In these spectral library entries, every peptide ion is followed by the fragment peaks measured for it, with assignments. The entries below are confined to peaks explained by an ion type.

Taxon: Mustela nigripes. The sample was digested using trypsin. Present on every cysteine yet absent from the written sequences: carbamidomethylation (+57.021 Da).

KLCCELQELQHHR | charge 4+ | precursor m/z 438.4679
peak 175.119 / 100 = y1+
peak 242.189 / 15 = b2+
peak 312.178 / 45 = y2+
peak 345.696 / 24 = y5++
peak 401.206 / 17 = y6-H2O++
peak 449.240 / 47 = y3+
peak 465.239 / 33 = y7-H2O++
peak 465.733 / 57 = y7-NH3++
peak 474.243 / 24 = y7++
peak 530.787 / 23 = y8++
peak 577.297 / 42 = y4+
peak 690.377 / 28 = y5+
peak 691.294 / 45 = b5+
peak 819.434 / 27 = y6+
Estimated probability: 0.99